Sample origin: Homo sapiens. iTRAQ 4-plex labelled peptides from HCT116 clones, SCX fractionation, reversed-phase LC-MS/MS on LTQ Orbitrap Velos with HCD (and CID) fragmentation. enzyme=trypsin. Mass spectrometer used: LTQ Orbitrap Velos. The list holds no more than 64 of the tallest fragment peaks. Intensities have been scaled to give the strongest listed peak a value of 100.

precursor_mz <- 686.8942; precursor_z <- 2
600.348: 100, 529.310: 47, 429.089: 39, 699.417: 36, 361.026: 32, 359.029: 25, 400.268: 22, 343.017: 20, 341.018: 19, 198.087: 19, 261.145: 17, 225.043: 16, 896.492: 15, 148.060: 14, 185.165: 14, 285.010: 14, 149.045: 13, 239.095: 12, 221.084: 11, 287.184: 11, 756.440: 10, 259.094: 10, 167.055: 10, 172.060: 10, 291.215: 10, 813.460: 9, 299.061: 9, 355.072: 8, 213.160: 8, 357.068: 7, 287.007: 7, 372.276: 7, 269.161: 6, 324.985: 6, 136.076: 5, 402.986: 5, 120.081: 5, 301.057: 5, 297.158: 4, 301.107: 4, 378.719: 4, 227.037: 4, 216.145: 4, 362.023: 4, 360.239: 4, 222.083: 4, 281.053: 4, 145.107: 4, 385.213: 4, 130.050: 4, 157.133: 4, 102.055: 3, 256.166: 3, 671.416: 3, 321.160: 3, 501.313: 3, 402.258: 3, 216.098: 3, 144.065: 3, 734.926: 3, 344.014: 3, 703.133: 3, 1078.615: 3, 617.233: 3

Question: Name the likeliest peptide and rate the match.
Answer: [iTRAQ4plex]-AALEAVGGTVVLE (99%)

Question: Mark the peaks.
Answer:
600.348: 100 b(5), 529.310: 47 b(4), 429.089: 39 ?, 699.417: 36 b(6), 361.026: 32 ?, 359.029: 25 ?, 400.268: 22 b(3), 343.017: 20 ?, 341.018: 19 ?, 198.087: 19 internal-GGT-18, 261.145: 17 y(2), 225.043: 16 ?, 896.492: 15 b(9)-18, 148.060: 14 y(1), 185.165: 14 internal-VL-28, 285.010: 14 ?, 149.045: 13 ?, 239.095: 12 ?, 221.084: 11 ?, 287.184: 11 b(2), 756.440: 10 b(7), 259.094: 10 ?, 167.055: 10 ?, 172.060: 10 ?, 291.215: 10 ?, 813.460: 9 b(8), 299.061: 9 ?, 355.072: 8 ?, 213.160: 8 internal-VL, 357.068: 7 ?, 287.007: 7 ?, 372.276: 7 a(3), 269.161: 6 ?, 324.985: 6 ?, 136.076: 5 ?, 402.986: 5 ?, 120.081: 5 ?, 301.057: 5 ?, 297.158: 4 ?, 301.107: 4 ?, 378.719: 4 ?, 227.037: 4 ?, 216.145: 4 b(1), 362.023: 4 ?, 360.239: 4 ?, 222.083: 4 ?, 281.053: 4 ?, 145.107: 4 ?, 385.213: 4 ?, 130.050: 4 y(1)-18, 157.133: 4 ?, 102.055: 3 imm(E), 256.166: 3 ?, 671.416: 3 ?, 321.160: 3 ?, 501.313: 3 a(4), 402.258: 3 ?, 216.098: 3 internal-GGT, 144.065: 3 ?, 734.926: 3 ?, 344.014: 3 ?, 703.133: 3 ?, 1078.615: 3 ?, 617.233: 3 ?

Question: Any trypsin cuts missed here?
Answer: No missed sites.

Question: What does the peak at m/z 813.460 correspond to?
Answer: The signal at m/z 813.460 corresponds to b(8), namely the first 8 residues (AALEAVGG), charge 1+.

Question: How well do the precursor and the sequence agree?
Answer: Error +0.5 ppm vs. calculated m/z 686.8938.